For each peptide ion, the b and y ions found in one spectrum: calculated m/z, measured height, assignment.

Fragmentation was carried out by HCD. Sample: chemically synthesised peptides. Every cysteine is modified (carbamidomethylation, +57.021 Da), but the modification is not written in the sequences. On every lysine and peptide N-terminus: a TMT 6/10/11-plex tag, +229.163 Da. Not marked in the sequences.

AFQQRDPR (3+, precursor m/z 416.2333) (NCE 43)
272.172 | 100.0 (y(2))
175.119 | 91.0 (y(1))
301.207 | 35.0 (b(1))
448.276 | 23.0 (b(2))
576.334 | 12.0 (b(3))
704.393 | 6.0 (b(4))
430.751 | 3.0 (b(5)++)
488.264 | 1.0 (b(6)++)

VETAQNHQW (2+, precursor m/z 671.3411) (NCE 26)
569.296 | 100.0 (b(8)++)
505.267 | 26.0 (b(7)++)
872.468 | 13.0 (b(6))
1009.526 | 12.0 (b(7))
333.156 | 8.0 (y(2))
758.425 | 6.0 (b(5))
470.215 | 5.0 (y(3))
630.366 | 3.0 (b(4))
329.239 | 2.0 (b(1))
458.281 | 2.0 (b(2))
559.329 | 2.0 (b(3))
584.258 | 2.0 (y(4))

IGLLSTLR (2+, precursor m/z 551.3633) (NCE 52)
175.119 | 100.0 (y(1))
513.360 | 92.0 (b(3))
400.276 | 71.0 (b(2))
626.444 | 31.0 (b(4))
343.254 | 27.0 (b(1))
288.203 | 14.0 (y(2))
713.476 | 13.0 (b(5))
759.472 | 8.0 (y(7))
476.283 | 6.0 (y(4))
389.251 | 5.0 (y(3))
589.367 | 4.0 (y(5))
814.524 | 3.0 (b(6))

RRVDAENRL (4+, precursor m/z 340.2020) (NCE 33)
252.827 | 100.0 (b(4)+++)
402.246 | 17.0 (y(3))
602.326 | 17.0 (y(5))
181.462 | 9.0 (b(2)+++)
378.738 | 8.0 (b(4)++)
357.535 | 5.0 (b(7)+++)
531.289 | 5.0 (y(4))
288.203 | 4.0 (y(2))
319.521 | 4.0 (b(6)+++)
478.777 | 4.0 (b(6)++)
535.799 | 4.0 (b(7)++)
271.690 | 3.0 (b(2)++)
214.485 | 2.0 (b(3)+++)
321.224 | 2.0 (b(3)++)
132.102 | 1.0 (y(1))
193.639 | 1.0 (b(1)++)
414.256 | 1.0 (b(5)++)
717.353 | 1.0 (y(6))

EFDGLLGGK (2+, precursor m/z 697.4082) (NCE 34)
621.308 | 100.0 (b(3))
773.508 | 77.0 (y(6))
490.319 | 62.0 (y(3))
359.213 | 56.0 (b(1))
791.414 | 47.0 (b(5))
603.403 | 41.0 (y(4))
678.330 | 36.0 (b(4))
904.498 | 30.0 (b(6))
1035.604 | 28.0 (y(8))
433.297 | 19.0 (y(2))
888.535 | 19.0 (y(7))
506.281 | 17.0 (b(2))
376.276 | 16.0 (y(1))
961.519 | 12.0 (b(7))
716.487 | 9.0 (y(5))
1018.541 | 8.0 (b(8))

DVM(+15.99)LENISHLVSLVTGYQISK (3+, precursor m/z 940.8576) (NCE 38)
376.276 | 100.0 (y(1))
642.826 | 99.0 (b(9)++)
463.308 | 86.0 (y(2))
1025.583 | 81.0 (y(7))
924.535 | 71.0 (y(6))
699.368 | 69.0 (b(10)++)
748.903 | 48.0 (b(11)++)
576.392 | 39.0 (y(3))
1124.651 | 39.0 (y(8))
1324.767 | 37.0 (y(10))
1060.555 | 36.0 (b(7))
1147.587 | 36.0 (b(8))
947.471 | 35.0 (b(6))
704.450 | 31.0 (y(4))
792.419 | 29.0 (b(12)++)
867.514 | 26.0 (y(5))
1423.836 | 22.0 (y(11))
833.428 | 16.0 (b(5))
1237.735 | 13.0 (y(9))
444.266 | 12.0 (b(2))
591.301 | 12.0 (b(3))
345.197 | 10.0 (b(1))